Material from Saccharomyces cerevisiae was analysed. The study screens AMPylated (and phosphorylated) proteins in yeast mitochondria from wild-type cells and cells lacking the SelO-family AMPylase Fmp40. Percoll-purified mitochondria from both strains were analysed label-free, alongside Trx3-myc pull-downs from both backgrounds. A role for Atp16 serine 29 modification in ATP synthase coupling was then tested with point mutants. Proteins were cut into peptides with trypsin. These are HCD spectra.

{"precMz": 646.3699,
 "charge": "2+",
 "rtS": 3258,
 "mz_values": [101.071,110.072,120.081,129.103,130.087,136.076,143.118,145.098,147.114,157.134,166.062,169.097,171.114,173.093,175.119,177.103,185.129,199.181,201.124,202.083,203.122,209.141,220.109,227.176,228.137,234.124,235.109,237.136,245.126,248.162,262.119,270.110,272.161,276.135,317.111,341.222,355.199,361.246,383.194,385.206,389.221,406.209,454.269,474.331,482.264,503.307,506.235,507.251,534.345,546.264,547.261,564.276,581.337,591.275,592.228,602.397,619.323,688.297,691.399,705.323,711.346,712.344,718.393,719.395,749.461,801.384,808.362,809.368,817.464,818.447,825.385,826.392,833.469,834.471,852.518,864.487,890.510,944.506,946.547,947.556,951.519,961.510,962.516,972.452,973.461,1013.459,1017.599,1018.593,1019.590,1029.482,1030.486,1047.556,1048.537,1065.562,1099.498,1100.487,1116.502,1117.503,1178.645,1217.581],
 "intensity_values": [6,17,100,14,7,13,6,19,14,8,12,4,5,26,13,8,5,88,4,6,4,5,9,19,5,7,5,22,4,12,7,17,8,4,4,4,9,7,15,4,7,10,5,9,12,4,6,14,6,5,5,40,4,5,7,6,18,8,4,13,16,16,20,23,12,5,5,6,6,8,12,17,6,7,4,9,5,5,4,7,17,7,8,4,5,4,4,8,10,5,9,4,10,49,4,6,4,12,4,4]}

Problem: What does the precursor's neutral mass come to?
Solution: Applying (m/z − 1.00728) × 2 yields 1290.725 Da.

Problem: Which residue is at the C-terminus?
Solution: That is lysine (K).

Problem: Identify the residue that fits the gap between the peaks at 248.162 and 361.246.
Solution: A gap of 113.084 fits leucine or isoleucine (L/I), residue mass 113.084.

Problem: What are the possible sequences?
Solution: LINSDFQLITK
Chance of being right: 0.99
Could also be: nothing close

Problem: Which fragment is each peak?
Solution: 120.08 is F immonium | 199.18 is a_2 | 1065.56 is y_9 | 227.18 is b_2 | 951.52 is y_8 | 129.10 is y_1-H2O | 147.11 is y_1 | 248.16 is y_2 | 749.46 is y_6 | 1048.54 is y_9-NH3 | 864.49 is y_7 | 474.33 is y_4 | 130.09 is y_1-NH3 | 361.25 is y_3 | 389.22 is internal FQL | 101.07 is Q immonium | 801.38 is b_7-NH3 | 341.22 is b_3 | 1047.56 is y_9-H2O | 1178.65 is y_10 | 317.11 is internal NSD
Probable co-eluting peptide: VHPGDIVVSGFNFGTGSSR (3+), giving 175.12 is y_1 | 237.14 is b_2 | 406.21 is y_4 | 506.24 is b_5 | 507.25 is y_5 | 564.28 is y_6 | 619.32 is b_6 | 711.35 is y_7 | 718.39 is b_7 | 817.46 is b_8 | 825.39 is y_8 | 961.51 is b_10 | 972.45 is y_9 | 1029.48 is y_10